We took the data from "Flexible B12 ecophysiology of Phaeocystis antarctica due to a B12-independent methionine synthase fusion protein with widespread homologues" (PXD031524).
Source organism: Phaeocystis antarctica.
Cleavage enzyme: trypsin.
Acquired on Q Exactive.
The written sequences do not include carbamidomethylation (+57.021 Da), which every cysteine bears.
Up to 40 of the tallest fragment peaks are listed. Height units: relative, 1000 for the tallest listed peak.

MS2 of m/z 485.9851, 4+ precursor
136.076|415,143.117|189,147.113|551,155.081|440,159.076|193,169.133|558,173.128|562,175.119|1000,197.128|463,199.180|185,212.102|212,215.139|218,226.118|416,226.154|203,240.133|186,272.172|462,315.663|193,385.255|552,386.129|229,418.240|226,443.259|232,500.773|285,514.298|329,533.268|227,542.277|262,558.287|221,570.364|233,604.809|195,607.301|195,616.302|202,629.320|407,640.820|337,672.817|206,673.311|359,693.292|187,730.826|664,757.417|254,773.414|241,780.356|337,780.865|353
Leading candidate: AGGPVVDDDDDKKDEPIR [very high, 99%]
Elemental formula: C80H129N23O33
Precursor error: -0.5 ppm
Bonds covered: 11 of 17
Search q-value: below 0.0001
Protein match: AAA+ ATPase domain-containing protein (PANT1444_LOCUS8065, A0A7S0EFJ1)
Position in protein: 2-19
Organism: Phaeocystis antarctica
Neutral mass: 1939.911 Da
Peak labels:
ion	m/z
y1+	175.119
int GGP	212.102
y3+	385.255
y7++	443.259
y8++	500.773
y4+	514.298
y9++	558.287
y5+	629.320
y11++	673.311
y12++	730.826
y6+	757.417
y13++	780.356